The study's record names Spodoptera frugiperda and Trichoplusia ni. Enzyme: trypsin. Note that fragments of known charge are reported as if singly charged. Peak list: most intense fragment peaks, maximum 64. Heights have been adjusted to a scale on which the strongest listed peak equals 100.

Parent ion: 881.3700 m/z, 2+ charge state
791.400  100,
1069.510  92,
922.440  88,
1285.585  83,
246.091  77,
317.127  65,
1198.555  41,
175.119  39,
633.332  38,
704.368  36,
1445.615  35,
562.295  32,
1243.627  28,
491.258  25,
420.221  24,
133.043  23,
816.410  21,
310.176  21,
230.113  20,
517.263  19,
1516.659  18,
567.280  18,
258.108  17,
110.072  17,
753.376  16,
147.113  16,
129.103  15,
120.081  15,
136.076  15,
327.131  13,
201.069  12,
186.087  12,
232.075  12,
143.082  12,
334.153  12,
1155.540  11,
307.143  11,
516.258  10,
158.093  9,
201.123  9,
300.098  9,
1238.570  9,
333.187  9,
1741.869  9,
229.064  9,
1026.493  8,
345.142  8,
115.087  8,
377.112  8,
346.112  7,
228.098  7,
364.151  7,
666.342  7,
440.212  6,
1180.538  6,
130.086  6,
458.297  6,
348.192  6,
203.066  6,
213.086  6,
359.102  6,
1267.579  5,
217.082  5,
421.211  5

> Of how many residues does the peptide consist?
17 residues.

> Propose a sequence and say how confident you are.
MNAC[Carbamidomethyl]SEFMSAAAASSAR (0.99)

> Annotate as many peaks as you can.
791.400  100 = y9,
1069.510  92 = y11,
922.440  88 = y10,
1285.585  83 = y13,
246.091  77 = b2,
317.127  65 = b3,
1198.555  41 = y12,
175.119  39 = y1,
633.332  38 = y7,
704.368  36 = y8,
1445.615  35 = y14,
562.295  32 = y6,
1243.627  28 = ?,
491.258  25 = y5,
420.221  24 = y4,
133.043  23 = Imm-C(cam),
816.410  21 = ?,
310.176  21 = ?,
230.113  20 = internal-SAA,
517.263  19 = ?,
1516.659  18 = y15,
567.280  18 = ?,
258.108  17 = ?,
110.072  17 = ?,
753.376  16 = ?,
147.113  16 = ?,
129.103  15 = ?,
120.081  15 = Imm-F,
136.076  15 = ?,
327.131  13 = ?,
201.069  12 = ?,
186.087  12 = internal-NA,
232.075  12 = internal-AC[Carbamidomethyl],
143.082  12 = internal-AA,
334.153  12 = ?,
1155.540  11 = ?,
307.143  11 = ?,
516.258  10 = ?,
158.093  9 = y1-NH3,
201.123  9 = ?,
300.098  9 = b3-NH3,
1238.570  9 = ?,
333.187  9 = y3,
1741.869  9 = ?,
229.064  9 = b2-NH3,
1026.493  8 = ?,
345.142  8 = ?,
115.087  8 = internal-AA-CO,
377.112  8 = internal-C[Carbamidomethyl]SE,
346.112  7 = ?,
228.098  7 = ?,
364.151  7 = internal-SEF,
666.342  7 = ?,
440.212  6 = ?,
1180.538  6 = y12-H2O,
130.086  6 = ?,
458.297  6 = ?,
348.192  6 = ?,
203.066  6 = ?,
213.086  6 = ?,
359.102  6 = internal-C[Carbamidomethyl]SE-H2O,
1267.579  5 = y13-H2O,
217.082  5 = internal-SE,
421.211  5 = ?

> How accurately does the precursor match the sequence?
Against the calculated m/z of 881.3713, the error is -1.5 ppm.

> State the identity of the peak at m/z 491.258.
What appears at m/z 491.258 is y5, namely the last 5 residues (ASSAR), charge 1+.

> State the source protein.
SFRICE_000616 (SFRICE_000616, A0A2H1V134, Spodoptera frugiperda), residues 202 to 218 (other genes whose proteins hold it: 2).